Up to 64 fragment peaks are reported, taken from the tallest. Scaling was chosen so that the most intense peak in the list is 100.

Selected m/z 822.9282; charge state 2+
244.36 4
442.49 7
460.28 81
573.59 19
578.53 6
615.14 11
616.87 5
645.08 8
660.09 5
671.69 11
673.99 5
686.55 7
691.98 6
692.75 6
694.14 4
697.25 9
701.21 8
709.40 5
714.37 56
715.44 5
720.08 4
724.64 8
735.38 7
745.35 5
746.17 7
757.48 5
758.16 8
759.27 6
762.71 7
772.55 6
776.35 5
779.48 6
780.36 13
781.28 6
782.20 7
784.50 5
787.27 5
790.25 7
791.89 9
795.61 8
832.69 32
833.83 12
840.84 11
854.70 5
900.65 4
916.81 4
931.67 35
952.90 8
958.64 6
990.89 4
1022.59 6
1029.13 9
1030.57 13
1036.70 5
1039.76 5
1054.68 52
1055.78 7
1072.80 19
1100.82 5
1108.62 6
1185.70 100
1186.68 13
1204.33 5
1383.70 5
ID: (pyro)-QFIDQVVSTALPESK
How sure: almost certain, 99%
PTMs: cyclisation to pyroglutamate on the N-terminus | Formula: C74H117N17O25 | Monoisotopic mass: 1643.8407 Da | Stretches of unproven order: Q1-F2, I3-Q5, T9-A10, P12-K15
Peak identities:
- y4+, 460.28
- y5+, 573.59
- b5+, 615.14
- a6+, 686.55
- y13++, 694.14
- b6-NH3+, 697.25
- b6+, 714.37
- b6+ M+1, 715.44
- y7+, 745.35
- b7-H2O+, 795.61
- y8+, 832.69
- y8+ M+1, 833.83
- b8+, 900.65
- y9+, 931.67
- y10+, 1030.57
- b10-H2O+, 1054.68
- b10-H2O+ M+1, 1055.78
- b10+, 1072.80
- b11+, 1185.70
- b11+ M+1, 1186.68

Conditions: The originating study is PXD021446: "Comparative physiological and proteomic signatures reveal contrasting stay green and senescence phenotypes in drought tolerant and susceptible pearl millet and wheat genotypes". Organisms in this study: Triticum aestivum and [Pennisetum] glaucum subsp. monodii. Conditions of this sample: extract: total protein, SDS-PAGE pre-fractionated, in-gel tryptic digest. The protein sample was treated with trypsin for digestion. Recorded with CID fragmentation (instrument: LTQ Orbitrap Elite). Fragments were measured at unit resolution, so match them within 0.5 m/z.